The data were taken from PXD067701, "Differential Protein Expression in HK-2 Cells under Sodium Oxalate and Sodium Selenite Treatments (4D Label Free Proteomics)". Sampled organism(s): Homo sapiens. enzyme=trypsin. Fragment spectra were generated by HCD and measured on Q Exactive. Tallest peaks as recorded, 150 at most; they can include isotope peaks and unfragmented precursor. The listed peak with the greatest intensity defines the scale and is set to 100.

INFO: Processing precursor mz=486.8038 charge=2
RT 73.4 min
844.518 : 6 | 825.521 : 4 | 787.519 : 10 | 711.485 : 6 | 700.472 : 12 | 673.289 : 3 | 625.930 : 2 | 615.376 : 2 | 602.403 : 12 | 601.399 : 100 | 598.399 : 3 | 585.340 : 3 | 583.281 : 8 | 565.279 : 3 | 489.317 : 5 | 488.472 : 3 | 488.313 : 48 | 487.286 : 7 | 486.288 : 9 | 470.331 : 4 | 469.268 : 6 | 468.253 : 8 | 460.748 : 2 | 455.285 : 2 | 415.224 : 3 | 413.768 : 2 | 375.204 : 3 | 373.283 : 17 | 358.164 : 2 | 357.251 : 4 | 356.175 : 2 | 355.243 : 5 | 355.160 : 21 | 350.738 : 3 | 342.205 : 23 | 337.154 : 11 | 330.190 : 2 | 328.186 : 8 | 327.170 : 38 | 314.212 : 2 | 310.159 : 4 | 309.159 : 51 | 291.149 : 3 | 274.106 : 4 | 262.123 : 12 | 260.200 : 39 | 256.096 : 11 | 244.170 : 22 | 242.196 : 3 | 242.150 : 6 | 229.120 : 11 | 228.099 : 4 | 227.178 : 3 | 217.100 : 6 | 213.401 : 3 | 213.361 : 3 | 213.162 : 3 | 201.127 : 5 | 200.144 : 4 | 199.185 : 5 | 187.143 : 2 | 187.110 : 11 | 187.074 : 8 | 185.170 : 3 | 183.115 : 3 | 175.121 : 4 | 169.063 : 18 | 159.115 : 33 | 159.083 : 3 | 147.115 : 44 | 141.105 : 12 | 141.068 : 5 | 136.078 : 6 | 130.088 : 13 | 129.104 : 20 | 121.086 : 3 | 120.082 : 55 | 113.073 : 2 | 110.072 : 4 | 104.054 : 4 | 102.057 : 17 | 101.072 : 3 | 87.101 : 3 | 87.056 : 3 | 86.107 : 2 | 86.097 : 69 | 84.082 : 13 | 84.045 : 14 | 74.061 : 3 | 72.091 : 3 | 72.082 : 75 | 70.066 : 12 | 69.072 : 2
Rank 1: FNLQILPK
Confidence: probable
Mods: none
Chemical formula: C47H77N11O11
Monoisotopic mass: 971.5804 Da
Precursor error: +13.0 ppm
Intensity explained: 29%
Backbone bonds with an ion: 7 of 7
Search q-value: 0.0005
Source protein: Eukaryotic translation initiation factor 3 subunit D (EIF3D, O15371)
Assignments:
immonium P	70.066
immonium Q-NH3	84.045
immonium K-NH3	84.082
immonium L/I	86.097
immonium N	87.056
immonium L/I 13C	87.101
immonium Q	101.072
immonium F	120.082
immonium F 13C	121.086
y1-H2O	129.104
y1-NH3	130.088
y1	147.115
y2	244.170
b2	262.123
y3	357.251
b3	375.204
y4	470.331
y5	598.399
y6	711.485
y7	825.521